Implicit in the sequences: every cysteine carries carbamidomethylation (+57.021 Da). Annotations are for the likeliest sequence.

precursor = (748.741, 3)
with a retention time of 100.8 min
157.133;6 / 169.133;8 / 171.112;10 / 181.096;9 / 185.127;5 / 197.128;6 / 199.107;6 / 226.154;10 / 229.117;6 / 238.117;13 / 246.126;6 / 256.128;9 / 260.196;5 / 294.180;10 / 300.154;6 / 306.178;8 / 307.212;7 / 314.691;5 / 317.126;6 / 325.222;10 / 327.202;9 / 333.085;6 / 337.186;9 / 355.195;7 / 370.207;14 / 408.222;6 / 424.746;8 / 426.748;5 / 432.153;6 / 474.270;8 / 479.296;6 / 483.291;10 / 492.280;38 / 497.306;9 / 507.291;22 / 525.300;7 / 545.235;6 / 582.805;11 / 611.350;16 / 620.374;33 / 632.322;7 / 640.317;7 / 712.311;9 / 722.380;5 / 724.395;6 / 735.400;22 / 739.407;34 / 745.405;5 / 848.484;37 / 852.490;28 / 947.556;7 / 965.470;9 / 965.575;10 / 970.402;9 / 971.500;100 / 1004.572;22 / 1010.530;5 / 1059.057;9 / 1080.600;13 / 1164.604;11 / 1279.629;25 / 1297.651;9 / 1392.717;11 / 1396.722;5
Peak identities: y2 +FK = 294.180, y4 +PT = 492.280, y5 +K = 620.374, y6 +D = 735.400, y7 +L = 848.484, y7^2 = 424.746, y8 +V = 947.556, y9 +G = 1004.572, y10 +C = 1164.604, y10^2 = 582.805, y11 +D = 1279.629, y11^2 = 640.317, y12 +L = 1392.717, b2 +KP = 226.154, b3 +V = 325.222, b5 +SA = 483.291, b6 +Q = 611.350, b6^2 = 306.178, b7 +Q = 739.407, b7^2 = 370.207, b8 +L = 852.490, b8^2 = 426.748, b9 +L = 965.575, b10 +D = 1080.600, b12 +CG = 1297.651, b13 +V = 1396.722, y4-H2O = 474.270, b3-H2O = 307.212, b7-NH3 = 722.380, internal-PV-CO = 169.133, internal-PT-CO = 171.112, internal-PT-H2O = 181.096, internal-PV = 197.128, internal-PT = 199.107, internal-LD = 229.117, internal-CGV = 317.126, internal-KPT = 327.202, internal-DCG = 333.085, internal-PVSA = 355.195, internal-DCGV = 432.153
Ranking:
1) KPVSAQQLLDCGVLDKPTFK (confident)
Mods: only the fixed ones; Bond coverage: 15 of 19; Source protein: Desmoplakin b (LOC115591463, A0A671W225); Protein positions: 3164-3183; Organism: Sparus aurata; Observed mass: 2243.201 Da

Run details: The sample material stems from Sparus aurata. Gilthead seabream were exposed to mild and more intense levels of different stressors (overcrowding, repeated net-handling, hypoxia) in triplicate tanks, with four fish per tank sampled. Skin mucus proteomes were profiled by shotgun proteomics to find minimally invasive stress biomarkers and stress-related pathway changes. Sample details: material: skin mucus; treatment: hypoxia. The proteins were cleaved with trypsin. The mass spectrometer used for acquisition was Q Exactive.